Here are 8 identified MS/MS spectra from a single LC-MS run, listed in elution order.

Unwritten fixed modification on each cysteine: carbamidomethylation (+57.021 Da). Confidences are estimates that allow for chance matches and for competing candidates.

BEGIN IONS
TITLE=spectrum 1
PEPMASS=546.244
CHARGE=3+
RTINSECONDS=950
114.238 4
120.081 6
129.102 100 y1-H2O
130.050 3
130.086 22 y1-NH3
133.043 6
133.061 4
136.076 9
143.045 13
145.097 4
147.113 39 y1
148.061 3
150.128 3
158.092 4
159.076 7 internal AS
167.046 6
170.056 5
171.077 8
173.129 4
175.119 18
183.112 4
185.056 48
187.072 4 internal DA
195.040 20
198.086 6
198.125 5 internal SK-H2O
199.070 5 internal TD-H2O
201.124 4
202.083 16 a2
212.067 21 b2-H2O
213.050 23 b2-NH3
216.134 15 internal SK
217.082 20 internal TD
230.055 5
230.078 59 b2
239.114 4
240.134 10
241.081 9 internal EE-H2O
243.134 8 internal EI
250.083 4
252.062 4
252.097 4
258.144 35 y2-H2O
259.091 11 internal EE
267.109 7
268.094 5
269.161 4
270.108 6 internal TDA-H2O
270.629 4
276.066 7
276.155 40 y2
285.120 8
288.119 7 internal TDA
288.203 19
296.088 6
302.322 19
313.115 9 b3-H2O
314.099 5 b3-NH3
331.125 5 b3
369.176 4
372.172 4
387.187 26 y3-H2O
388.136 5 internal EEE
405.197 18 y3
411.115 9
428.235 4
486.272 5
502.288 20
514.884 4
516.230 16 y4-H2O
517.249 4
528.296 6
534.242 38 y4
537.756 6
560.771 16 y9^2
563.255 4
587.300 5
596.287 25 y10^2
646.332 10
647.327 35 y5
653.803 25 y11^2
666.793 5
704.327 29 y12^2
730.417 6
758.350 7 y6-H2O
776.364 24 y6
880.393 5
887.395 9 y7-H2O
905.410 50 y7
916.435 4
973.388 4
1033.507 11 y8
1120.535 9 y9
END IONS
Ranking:
1) DNTDASKEEIEEEK	firm
Intensity explained: 67%; Residues whose order the peaks leave open: D1-N2

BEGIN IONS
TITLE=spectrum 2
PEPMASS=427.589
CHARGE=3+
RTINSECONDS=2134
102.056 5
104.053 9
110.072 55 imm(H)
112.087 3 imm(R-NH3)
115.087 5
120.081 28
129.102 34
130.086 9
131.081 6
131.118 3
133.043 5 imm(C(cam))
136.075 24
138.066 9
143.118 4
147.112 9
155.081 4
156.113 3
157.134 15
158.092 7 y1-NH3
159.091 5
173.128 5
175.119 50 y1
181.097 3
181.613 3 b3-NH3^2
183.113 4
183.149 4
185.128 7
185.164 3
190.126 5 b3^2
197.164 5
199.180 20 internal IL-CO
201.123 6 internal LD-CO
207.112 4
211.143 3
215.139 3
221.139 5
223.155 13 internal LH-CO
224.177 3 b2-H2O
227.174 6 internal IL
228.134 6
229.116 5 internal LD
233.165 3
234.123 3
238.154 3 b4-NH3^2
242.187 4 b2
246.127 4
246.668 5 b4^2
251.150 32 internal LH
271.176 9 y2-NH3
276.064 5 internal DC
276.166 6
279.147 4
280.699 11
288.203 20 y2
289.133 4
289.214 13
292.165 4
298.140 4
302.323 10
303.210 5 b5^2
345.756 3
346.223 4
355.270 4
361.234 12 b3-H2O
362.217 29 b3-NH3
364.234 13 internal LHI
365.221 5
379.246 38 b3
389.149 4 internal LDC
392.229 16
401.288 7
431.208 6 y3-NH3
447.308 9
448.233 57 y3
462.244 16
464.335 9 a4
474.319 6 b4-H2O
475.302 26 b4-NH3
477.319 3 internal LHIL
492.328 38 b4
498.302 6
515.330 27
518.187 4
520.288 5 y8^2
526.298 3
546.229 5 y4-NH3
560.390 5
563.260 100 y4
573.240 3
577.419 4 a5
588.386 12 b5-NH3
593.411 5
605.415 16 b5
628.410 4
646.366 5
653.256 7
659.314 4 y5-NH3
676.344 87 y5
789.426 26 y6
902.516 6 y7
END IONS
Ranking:
1) KLHILLDCLR	firm
Intensity explained: 64%; Residues whose order the peaks leave open: K1-L2

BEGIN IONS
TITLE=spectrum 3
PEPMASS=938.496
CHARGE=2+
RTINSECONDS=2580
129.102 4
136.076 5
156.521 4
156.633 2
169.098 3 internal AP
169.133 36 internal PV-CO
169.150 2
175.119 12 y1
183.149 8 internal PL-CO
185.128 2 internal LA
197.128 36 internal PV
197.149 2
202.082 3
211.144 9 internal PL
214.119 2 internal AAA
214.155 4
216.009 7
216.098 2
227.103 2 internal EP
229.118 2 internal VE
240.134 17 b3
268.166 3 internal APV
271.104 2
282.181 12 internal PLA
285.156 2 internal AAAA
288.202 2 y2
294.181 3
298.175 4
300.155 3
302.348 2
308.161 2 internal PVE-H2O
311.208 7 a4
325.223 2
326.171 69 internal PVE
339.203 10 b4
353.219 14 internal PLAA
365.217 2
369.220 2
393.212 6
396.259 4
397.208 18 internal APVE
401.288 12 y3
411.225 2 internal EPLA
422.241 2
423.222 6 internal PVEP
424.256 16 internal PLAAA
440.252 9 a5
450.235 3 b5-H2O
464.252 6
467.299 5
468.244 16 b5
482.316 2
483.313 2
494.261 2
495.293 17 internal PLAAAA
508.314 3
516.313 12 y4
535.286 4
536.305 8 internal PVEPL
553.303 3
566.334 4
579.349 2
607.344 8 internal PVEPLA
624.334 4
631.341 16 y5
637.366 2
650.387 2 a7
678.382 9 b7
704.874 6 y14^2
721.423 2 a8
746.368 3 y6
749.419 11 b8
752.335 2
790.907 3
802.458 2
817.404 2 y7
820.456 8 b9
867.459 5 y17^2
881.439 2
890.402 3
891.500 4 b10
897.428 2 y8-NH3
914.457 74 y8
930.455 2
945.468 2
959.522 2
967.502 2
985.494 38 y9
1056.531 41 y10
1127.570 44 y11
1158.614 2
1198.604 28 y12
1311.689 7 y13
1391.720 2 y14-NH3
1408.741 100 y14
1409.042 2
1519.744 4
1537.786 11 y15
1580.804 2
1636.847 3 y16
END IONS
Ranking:
1) AAPVEPLAAAAPADDDLLR	firm
Intensity explained: 85%; Residues whose order the peaks leave open: none

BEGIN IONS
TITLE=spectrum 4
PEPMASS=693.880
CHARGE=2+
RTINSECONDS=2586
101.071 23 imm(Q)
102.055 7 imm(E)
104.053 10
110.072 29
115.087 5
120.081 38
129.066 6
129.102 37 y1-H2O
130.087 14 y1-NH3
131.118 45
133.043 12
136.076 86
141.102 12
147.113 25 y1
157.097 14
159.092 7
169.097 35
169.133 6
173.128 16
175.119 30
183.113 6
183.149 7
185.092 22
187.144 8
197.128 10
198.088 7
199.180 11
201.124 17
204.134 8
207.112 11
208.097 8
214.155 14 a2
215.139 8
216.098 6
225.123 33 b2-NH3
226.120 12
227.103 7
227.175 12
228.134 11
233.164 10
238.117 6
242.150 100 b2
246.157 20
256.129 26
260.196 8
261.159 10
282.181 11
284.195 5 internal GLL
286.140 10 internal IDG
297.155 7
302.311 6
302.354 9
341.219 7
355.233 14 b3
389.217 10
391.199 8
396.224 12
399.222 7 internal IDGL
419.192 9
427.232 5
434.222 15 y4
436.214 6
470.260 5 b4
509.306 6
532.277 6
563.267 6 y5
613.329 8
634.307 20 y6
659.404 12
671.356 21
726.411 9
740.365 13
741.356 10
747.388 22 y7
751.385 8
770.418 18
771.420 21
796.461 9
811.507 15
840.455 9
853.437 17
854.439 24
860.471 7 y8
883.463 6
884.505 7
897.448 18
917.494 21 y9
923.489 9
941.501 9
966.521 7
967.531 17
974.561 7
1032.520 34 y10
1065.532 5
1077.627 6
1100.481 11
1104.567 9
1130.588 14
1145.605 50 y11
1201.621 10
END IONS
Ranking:
1) LQIDGLLAETADK	firm
Intensity explained: 31%; Residues whose order the peaks leave open: L1-Q2, T10-D12
Likely interfering peptide: VRDELINTYYPQAVLVGK/3 at m/z 693.38, with y2 204.13, b5 613.33, b6 726.41, y8 811.51, b7 840.46, b8 941.50, y9 974.56, b9 1104.57

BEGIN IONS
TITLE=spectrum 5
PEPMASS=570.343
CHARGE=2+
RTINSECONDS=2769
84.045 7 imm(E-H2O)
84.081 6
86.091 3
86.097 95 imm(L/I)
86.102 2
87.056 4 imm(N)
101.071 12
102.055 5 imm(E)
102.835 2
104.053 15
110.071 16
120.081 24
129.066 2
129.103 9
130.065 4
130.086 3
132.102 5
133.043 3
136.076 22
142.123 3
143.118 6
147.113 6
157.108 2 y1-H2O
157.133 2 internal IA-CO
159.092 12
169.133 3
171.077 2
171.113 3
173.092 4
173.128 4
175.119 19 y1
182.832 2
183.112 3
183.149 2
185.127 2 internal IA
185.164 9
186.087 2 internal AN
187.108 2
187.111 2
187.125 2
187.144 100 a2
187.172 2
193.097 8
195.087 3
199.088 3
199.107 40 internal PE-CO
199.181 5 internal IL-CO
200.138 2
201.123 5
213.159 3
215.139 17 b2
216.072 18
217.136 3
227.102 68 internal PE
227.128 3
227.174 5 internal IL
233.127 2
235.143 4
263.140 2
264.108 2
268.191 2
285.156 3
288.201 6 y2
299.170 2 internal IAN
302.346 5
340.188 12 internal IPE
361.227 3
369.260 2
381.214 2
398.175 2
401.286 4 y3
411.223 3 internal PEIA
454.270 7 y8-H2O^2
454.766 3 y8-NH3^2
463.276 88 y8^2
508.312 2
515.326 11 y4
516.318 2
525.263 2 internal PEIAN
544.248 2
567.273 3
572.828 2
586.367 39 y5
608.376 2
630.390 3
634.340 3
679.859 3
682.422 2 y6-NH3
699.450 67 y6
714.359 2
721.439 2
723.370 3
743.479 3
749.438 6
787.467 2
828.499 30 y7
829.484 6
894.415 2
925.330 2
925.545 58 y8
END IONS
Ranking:
1) TIPEIANILR	firm
Intensity explained: 69%; Residues whose order the peaks leave open: T1-I2

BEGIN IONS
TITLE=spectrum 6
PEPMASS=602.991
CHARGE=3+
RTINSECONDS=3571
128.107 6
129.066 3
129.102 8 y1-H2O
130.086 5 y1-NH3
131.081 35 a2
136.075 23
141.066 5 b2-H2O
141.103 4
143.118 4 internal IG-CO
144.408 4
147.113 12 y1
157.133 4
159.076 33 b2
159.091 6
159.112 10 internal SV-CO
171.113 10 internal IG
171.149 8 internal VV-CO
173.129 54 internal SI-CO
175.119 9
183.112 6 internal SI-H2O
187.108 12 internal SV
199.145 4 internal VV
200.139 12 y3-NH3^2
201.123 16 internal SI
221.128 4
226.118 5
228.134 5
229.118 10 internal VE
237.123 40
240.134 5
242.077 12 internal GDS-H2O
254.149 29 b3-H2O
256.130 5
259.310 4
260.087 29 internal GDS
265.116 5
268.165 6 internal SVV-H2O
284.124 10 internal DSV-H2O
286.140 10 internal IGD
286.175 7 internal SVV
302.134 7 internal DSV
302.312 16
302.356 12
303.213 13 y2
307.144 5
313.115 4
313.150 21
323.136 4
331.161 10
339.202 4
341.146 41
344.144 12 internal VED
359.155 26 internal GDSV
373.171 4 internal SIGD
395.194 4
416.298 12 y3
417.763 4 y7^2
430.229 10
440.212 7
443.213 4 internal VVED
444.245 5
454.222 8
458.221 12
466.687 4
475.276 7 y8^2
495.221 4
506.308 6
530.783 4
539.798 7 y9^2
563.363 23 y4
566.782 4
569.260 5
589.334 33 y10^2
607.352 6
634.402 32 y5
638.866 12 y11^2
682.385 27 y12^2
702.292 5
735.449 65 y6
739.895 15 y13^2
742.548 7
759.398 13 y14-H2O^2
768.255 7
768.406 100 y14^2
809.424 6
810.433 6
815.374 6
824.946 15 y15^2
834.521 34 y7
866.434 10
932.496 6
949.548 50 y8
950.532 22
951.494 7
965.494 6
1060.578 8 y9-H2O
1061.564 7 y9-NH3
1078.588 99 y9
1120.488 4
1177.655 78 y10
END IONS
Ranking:
1) ASIGDSVVEDVTAFLRK	firm
Intensity explained: 72%; Residues whose order the peaks leave open: A1-S2

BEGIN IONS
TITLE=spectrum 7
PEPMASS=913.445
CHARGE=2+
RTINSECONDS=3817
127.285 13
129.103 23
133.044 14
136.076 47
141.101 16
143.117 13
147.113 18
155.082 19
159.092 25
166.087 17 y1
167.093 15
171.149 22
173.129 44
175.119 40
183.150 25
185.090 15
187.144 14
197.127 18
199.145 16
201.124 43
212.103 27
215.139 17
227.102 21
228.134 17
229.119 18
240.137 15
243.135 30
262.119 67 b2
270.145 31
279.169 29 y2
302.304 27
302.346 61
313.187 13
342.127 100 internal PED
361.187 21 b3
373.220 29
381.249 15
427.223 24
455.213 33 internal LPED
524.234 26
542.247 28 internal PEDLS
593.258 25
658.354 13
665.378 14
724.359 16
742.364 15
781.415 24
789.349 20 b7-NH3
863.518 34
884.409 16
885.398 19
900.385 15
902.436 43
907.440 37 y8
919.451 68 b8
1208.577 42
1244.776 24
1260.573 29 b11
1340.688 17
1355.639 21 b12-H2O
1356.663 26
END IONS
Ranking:
1) FNVTTENLPEDLSSLF	good
Intensity explained: 29%; Residues whose order the peaks leave open: F1-N2, T4-L8, P9-D11, L12-S14

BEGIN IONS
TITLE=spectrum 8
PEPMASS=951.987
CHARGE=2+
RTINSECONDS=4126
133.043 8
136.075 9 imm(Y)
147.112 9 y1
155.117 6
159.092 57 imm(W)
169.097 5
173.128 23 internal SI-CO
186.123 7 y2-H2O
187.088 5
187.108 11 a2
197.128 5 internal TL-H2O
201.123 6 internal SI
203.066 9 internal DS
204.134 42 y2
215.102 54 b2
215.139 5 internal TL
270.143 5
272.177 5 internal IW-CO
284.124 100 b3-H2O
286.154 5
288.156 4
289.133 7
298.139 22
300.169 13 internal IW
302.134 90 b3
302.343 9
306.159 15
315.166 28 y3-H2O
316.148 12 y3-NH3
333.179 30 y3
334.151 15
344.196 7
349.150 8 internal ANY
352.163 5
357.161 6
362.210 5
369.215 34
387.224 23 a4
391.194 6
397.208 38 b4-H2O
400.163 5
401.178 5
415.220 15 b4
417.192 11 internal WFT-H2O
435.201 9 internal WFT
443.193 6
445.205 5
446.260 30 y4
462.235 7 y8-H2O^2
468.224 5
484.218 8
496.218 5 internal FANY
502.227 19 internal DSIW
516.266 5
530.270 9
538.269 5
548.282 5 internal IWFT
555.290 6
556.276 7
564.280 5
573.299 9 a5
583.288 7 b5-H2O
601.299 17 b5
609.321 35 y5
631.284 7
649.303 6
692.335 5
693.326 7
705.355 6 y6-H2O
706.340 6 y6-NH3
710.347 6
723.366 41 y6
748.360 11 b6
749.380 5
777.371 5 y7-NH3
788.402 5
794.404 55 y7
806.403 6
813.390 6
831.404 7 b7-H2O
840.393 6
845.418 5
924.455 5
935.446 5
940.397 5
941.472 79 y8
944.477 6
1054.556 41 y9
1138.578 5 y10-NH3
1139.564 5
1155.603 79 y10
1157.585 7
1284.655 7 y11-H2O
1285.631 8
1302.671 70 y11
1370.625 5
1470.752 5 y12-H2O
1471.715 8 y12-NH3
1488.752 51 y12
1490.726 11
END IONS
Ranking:
1) VDSIWFTLFANYLEGK	firm
Intensity explained: 77%; Residues whose order the peaks leave open: V1-D2

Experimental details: Sample source (organism): Giardia duodenalis assemblage B. Digest: trypsin. Data were collected with HCD fragmentation on Q Exactive HF.